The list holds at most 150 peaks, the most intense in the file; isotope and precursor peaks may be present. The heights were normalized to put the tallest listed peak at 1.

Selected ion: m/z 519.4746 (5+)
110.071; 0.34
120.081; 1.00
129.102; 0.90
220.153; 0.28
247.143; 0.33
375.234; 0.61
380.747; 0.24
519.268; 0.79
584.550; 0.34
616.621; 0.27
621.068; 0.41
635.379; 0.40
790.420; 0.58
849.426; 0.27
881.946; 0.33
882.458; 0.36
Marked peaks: y3 +SLR 375.234 | y5 +FI 635.379 | b15 2+ 849.426 | imm(H) 110.071 | imm(F) 120.081
What it could be:
1. IKEPQHVTMADRPGHFNFISLR: 60%
Observed mass: 2592.337 Da

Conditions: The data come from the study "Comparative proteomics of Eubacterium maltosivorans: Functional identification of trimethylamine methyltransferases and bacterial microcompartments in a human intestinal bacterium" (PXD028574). Organism(s): Eubacterium maltosivorans. Protease: trypsin. Which instrument and fragmentation? Orbitrap Exploris 480 and HCD.